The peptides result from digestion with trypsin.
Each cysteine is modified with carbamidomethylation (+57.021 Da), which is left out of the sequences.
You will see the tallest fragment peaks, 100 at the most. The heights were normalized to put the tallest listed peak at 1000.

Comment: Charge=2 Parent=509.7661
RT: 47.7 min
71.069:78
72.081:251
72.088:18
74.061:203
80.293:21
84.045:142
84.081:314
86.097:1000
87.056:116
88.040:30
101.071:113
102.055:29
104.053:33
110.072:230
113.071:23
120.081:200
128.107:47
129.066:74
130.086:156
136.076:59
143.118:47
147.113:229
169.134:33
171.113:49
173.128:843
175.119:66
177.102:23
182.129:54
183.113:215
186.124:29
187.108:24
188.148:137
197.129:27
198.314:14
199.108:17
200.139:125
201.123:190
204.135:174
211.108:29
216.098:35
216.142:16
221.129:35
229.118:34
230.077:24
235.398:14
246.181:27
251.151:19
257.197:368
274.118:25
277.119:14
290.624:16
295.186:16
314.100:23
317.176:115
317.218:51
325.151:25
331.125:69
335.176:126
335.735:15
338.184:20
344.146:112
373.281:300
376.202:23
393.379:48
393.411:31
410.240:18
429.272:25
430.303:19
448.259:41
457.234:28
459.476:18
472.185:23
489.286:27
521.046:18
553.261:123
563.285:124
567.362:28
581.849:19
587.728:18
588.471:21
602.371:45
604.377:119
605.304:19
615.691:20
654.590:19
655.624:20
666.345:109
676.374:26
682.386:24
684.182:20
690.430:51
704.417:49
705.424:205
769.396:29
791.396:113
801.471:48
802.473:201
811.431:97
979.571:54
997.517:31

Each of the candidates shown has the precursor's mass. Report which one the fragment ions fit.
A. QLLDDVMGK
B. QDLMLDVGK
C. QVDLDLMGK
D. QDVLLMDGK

Option C: QVDLDLMGK. The matched b and y ions number 3 for A, 2 for B, 7 for C and 4 for D.

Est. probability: 0.99
Assigned peaks:
m/z 147.113: y1+
m/z 204.135: y2+
m/z 335.176: y3+
m/z 448.259: y4+
m/z 563.285: y5+
m/z 676.374: y6+
m/z 791.396: y7+
m/z 130.086: y1-NH3+
m/z 186.124: y2-H2O+
m/z 187.108: y2-NH3+
m/z 211.108: b2-NH3+
m/z 325.151: b3-H2O+
m/z 553.261: b5-H2O+
m/z 666.345: b6-H2O+
m/z 101.071: a1+
m/z 200.139: a2+
m/z 344.146: int(DLD)
m/z 72.081: V immonium
m/z 84.045: Q-NH3 immonium
m/z 84.081: K-NH3 immonium
m/z 86.097: L/I immonium
m/z 88.040: D immonium
m/z 104.053: M immonium
Looks chimeric with: SLTNDWEDHLAVK, 3+, precursor 509.92. Ions: b2+ 201.123, y2+ 246.181, y3+ 317.218, y4+ 430.303, y5+ 567.362, y6+ 682.386, y7+ 811.431, y8+ 997.517